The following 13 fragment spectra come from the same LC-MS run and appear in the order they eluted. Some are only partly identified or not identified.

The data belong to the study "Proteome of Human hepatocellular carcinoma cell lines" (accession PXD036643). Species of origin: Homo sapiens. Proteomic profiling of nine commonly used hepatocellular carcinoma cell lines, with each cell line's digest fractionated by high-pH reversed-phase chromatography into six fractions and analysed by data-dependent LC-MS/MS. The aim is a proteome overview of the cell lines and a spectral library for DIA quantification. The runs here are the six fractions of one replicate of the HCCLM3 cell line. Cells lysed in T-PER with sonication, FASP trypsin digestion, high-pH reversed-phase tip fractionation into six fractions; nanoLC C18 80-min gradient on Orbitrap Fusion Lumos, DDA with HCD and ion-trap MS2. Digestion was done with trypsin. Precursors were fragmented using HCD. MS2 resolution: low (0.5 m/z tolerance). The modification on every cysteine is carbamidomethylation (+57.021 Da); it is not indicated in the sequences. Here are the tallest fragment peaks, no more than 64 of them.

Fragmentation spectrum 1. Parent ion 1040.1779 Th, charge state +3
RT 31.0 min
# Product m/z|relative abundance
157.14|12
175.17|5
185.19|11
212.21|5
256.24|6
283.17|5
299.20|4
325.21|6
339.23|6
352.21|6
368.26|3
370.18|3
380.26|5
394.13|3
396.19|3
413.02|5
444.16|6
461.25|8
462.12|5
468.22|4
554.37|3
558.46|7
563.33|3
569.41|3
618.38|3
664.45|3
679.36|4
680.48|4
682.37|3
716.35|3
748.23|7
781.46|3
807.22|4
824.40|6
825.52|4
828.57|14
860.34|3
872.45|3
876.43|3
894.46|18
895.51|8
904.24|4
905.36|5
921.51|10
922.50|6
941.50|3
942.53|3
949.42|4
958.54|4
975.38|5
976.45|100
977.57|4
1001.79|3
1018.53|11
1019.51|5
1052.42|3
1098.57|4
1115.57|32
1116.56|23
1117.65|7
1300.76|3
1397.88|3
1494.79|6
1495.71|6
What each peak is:
157.14	a2 or y1-H2O
175.17	y1
185.19	b2
256.24	b3
325.21	b4-H2O
396.19	b5-H2O
461.25	y8²⁺
468.22	y4-H2O
554.37	b7-H2O
558.46	y10²⁺
824.40	y7
825.52	y7 isotope
921.51	y8
922.50	y8 isotope
1018.53	y9
1019.51	y9 isotope
1098.57	y10-NH3
1115.57	y10
1116.56	y10 isotope
1300.76	y12
1397.88	y13
1494.79	y14
Peptide call: AIASASASASGPCVHQQPPGQPPPPQLSSHR selected as M+1
Confidence: very likely
Not ruled out: none
Explained intensity: 37%

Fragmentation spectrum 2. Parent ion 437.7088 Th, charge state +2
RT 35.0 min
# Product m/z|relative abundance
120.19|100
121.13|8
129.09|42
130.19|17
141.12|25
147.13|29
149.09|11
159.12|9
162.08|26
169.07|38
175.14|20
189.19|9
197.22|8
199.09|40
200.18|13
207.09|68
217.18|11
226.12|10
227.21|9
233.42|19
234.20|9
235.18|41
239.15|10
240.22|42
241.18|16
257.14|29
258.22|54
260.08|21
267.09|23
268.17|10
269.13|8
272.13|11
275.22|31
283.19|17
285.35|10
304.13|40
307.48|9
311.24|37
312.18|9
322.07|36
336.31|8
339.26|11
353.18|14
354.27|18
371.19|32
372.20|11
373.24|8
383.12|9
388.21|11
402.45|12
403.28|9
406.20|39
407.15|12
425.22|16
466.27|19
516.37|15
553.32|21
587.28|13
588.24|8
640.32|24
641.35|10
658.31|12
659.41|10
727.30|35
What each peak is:
129.09	y1-H2O
147.13	y1
207.09	a2
217.18	b2-H2O
235.18	b2
257.14	y2-H2O
275.22	y2
304.13	b3-H2O
322.07	b3
388.21	y3-H2O
406.20	y3
407.15	y3 isotope
553.32	y4
640.32	y5
641.35	y5 isotope
727.30	y6
Peptide call: FSSFMQK
Confidence: near certain
Not ruled out: none
Mass error: -2.8 ppm | Explained intensity: 35%

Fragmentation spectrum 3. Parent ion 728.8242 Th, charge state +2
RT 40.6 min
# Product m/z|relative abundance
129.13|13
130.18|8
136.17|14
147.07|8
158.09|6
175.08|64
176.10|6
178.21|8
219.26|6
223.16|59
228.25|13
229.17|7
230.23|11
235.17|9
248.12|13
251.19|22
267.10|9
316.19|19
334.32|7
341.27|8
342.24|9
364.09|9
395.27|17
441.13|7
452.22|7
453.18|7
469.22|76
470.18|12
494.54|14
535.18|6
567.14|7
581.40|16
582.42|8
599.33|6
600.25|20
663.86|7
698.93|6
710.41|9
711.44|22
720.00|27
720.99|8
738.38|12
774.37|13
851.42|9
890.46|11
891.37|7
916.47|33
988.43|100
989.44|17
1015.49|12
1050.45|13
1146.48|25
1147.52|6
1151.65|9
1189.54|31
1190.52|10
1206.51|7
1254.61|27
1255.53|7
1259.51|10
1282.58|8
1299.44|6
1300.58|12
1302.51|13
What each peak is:
136.17	imm(Y)
158.09	y1-NH3
175.08	y1
223.16	a2
251.19	b2
341.27	b6²⁺
364.09	b3-H2O
452.22	y3-NH3
469.22	y3
470.18	y3 isotope
567.14	b5
720.00	precursor-H2O²⁺
851.42	b8
890.46	y7
891.37	y7 isotope
988.43	b9
989.44	b9 isotope
1151.65	b10
1189.54	y10-NH3
1190.52	y10-NH3 isotope
1206.51	y10
1282.58	b11
1302.51	y11-NH3
Peptide call: HIMGQNVADYMR plus a sodium ion in place of a proton (+21.982 Da), site not determined
Confidence: very likely
Not ruled out: none

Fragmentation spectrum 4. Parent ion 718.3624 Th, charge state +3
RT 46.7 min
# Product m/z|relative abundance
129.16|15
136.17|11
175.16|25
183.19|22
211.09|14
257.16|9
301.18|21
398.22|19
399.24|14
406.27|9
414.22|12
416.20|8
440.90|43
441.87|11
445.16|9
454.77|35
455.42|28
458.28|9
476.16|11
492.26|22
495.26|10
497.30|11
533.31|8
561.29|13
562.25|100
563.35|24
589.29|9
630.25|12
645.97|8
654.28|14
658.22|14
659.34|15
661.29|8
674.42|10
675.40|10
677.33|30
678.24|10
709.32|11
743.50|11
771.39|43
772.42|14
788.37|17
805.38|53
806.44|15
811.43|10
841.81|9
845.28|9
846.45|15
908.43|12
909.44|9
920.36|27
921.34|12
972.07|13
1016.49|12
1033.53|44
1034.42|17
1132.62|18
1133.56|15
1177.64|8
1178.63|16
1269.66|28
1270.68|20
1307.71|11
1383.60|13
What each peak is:
136.17	imm(Y)
175.16	y1
183.19	a2
211.09	b2
458.28	y4-NH3
561.29	b9²⁺
562.25	y5
563.35	y5 isotope
659.34	y6-H2O
677.33	y6
678.24	y6 isotope
771.39	b6
772.42	b6 isotope
788.37	y7-NH3
805.38	y7
806.44	y7 isotope
841.81	y14²⁺
920.36	y8
921.34	y8 isotope
972.07	y16²⁺
1016.49	y9-NH3
1033.53	y9
1034.42	y9 isotope
1132.62	y10
1133.56	y10 isotope
1269.66	y11
1270.68	y11 isotope
Peptide call: IPPYHYIHVLDQN[Deamidated]SNVSR
Confidence: toss-up
Not ruled out: IPPYHYIHVLDQNSN[Deamidated]VSR - toss-up
The doubt is over which residue is modified.

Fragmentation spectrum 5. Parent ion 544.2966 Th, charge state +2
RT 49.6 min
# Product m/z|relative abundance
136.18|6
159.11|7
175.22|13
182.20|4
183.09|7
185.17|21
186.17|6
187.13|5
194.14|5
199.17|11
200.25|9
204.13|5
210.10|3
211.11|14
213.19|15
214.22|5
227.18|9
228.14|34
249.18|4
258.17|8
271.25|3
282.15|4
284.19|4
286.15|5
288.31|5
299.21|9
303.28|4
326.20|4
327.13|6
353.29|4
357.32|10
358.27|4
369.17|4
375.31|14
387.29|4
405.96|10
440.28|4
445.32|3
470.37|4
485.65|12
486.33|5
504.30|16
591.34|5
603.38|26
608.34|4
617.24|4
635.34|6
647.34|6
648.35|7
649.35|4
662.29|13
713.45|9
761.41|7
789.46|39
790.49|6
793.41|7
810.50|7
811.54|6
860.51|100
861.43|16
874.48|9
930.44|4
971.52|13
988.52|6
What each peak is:
159.11	imm(W)
175.22	y1
210.10	b2-H2O
211.11	b2-NH3
228.14	b2
282.15	b3-NH3
288.31	y2
299.21	b3
357.32	y3-H2O
375.31	y3
486.33	y4-H2O
504.30	y4
603.38	y5
713.45	b6
789.46	y6
790.49	y6 isotope
860.51	y7
861.43	y7 isotope
971.52	y8-NH3
988.52	y8
Peptide call: VQAWVESLR
Confidence: near certain
Not ruled out: none
Mass error: -3.3 ppm | Explained intensity: 55%

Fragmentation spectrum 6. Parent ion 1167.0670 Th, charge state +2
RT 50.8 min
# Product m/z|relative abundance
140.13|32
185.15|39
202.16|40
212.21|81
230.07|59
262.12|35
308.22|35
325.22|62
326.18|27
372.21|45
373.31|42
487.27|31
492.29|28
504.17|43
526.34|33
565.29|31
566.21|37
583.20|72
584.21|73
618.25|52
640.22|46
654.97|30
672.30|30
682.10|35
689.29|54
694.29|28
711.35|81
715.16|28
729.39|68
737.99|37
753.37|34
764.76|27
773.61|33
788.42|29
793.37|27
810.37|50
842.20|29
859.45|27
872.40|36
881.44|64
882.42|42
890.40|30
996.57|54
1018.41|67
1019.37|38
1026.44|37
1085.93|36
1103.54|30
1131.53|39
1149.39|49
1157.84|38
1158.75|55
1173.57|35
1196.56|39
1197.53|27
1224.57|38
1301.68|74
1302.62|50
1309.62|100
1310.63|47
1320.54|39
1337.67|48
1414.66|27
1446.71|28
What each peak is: none made
Peptide call: no reliable match

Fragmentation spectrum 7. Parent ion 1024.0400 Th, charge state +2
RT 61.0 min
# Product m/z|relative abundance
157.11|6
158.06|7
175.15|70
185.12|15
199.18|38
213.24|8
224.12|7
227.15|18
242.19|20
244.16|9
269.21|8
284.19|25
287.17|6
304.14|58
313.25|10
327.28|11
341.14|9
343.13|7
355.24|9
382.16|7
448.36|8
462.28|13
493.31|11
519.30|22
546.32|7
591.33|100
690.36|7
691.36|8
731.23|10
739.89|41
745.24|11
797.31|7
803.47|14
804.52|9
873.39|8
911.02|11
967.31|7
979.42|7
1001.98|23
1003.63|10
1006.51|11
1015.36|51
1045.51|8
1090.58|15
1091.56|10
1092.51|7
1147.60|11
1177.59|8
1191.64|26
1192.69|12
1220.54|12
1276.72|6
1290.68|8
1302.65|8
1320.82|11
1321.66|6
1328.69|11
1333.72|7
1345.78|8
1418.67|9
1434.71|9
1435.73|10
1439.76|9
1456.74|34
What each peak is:
157.11	y1-H2O
158.06	y1-NH3
175.15	y1
199.18	a2
227.15	b2
284.19	b3
287.17	y2-NH3
304.14	y2
327.28	a4
355.24	b4
546.32	y4
591.33	b6
691.36	a7
745.24	y6
797.31	y13²⁺
873.39	y7
911.02	y16²⁺
1015.36	precursor-H2O²⁺
1045.51	a10
1302.65	b12
1328.69	y11
1345.78	a13
1439.76	y12-NH3
1456.74	y12
Peptide call: IIGAVDQIQLTQAQLEER plus a sodium ion in place of a proton (+21.982 Da), site not determined
Confidence: very likely
Not ruled out: none

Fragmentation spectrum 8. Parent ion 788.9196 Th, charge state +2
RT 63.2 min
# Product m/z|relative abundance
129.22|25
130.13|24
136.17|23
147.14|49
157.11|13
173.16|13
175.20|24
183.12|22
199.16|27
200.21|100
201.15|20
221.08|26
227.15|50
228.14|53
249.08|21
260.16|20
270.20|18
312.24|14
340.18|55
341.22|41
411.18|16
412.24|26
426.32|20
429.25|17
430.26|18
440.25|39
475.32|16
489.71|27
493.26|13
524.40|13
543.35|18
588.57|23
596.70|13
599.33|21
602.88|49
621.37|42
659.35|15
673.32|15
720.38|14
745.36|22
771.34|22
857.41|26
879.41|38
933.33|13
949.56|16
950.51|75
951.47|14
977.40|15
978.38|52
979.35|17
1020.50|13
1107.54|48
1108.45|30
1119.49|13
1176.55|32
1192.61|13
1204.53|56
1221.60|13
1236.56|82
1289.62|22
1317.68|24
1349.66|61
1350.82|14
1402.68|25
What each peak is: none made
Peptide call: unknown

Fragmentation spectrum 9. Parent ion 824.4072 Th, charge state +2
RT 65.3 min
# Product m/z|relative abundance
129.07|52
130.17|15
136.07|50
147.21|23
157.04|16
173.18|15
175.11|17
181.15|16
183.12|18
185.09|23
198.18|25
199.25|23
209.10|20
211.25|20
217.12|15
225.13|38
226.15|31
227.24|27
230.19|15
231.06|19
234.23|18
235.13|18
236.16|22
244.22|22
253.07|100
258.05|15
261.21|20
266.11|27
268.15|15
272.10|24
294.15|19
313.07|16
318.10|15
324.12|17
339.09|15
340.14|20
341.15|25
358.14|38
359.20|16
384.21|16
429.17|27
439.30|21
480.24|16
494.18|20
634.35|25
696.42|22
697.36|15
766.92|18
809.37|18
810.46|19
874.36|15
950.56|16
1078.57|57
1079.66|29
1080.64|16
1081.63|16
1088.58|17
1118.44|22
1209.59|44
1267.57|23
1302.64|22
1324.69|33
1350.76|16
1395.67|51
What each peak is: none made
Peptide call: unassigned

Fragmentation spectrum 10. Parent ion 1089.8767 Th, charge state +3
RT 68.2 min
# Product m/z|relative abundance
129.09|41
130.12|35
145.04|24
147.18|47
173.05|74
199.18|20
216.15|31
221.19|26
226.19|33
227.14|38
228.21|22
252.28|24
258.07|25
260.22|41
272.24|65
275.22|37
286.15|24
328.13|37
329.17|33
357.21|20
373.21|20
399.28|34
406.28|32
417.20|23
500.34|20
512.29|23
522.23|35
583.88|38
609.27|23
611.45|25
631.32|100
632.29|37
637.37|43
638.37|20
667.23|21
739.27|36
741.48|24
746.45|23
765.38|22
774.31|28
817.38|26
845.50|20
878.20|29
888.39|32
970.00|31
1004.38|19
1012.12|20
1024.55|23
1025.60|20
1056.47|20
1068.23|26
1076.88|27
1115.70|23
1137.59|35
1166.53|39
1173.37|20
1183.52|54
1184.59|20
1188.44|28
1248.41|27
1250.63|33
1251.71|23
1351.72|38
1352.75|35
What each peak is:
129.09	y1-H2O
145.04	a2
147.18	y1
173.05	b2
260.22	y2
272.24	b3
357.21	a4
373.21	y3
500.34	b5
583.88	b10²⁺
637.37	b6
638.37	y5
739.27	y6
741.48	b13²⁺
774.31	b7
817.38	b15-H2O²⁺
888.39	b8
1024.55	y9
1056.47	y28³⁺
1137.59	y10
1166.53	b10
1250.63	y11
1251.71	y11 isotope
1351.72	y12
1352.75	y12 isotope
Peptide call: TAVIDHHNYDISDLGQHTLIVADTENLLK + a sodium ion in place of a proton (+21.982 Da) (site open)
Confidence: very likely
Not ruled out: none

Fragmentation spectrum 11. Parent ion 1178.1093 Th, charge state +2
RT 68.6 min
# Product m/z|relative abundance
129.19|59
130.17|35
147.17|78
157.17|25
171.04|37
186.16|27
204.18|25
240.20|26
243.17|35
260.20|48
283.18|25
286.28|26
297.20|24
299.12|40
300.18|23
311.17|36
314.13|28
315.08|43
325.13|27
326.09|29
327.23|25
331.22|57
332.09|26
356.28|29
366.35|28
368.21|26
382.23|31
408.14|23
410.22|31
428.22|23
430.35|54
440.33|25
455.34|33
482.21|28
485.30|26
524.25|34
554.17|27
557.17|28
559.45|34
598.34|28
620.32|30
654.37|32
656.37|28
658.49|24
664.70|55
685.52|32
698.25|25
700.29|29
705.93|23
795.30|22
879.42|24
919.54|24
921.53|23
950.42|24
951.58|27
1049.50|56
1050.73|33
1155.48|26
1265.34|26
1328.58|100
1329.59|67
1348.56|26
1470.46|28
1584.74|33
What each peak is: none made
Peptide call: unidentified

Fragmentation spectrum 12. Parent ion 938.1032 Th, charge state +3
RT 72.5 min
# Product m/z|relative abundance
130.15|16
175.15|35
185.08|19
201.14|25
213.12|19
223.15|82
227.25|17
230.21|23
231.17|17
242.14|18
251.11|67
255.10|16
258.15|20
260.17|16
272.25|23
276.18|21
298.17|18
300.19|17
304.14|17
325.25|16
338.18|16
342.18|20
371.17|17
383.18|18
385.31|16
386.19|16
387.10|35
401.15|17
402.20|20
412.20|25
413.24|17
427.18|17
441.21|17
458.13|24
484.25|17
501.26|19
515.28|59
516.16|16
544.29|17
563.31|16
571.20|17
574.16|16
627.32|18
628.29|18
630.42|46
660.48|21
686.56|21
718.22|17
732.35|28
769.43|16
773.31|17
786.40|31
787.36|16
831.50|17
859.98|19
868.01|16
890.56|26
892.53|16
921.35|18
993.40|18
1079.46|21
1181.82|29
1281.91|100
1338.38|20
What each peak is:
175.15	y1
223.15	a2
251.11	b2
258.15	y4²⁺
304.14	b3-H2O
402.20	y3
515.28	y4
516.16	y4 isotope
627.32	y10²⁺
630.42	y5
831.50	y13²⁺
892.53	y7 or y22³⁺
993.40	y8
1181.82	y19²⁺
1281.91	y21²⁺
1338.38	y22²⁺
Peptide call: HLAEYTHVEAECPFLTFDDLLNR and a sodium ion in place of a proton (+21.982 Da), position not fixed by the fragments
Confidence: very likely
Not ruled out: none

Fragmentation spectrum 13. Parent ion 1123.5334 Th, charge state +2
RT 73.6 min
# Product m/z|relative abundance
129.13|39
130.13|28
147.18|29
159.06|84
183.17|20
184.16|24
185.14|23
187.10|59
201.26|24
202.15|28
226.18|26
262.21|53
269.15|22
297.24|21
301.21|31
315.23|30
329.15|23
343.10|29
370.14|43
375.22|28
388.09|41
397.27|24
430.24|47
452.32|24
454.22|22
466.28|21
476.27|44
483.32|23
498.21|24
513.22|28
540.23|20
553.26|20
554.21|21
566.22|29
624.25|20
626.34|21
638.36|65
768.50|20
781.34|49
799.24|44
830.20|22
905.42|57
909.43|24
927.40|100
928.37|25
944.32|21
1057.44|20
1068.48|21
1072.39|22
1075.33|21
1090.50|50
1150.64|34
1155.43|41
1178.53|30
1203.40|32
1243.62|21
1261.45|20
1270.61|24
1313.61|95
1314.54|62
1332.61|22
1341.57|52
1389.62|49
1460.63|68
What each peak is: none made
Peptide call: no peptide assigned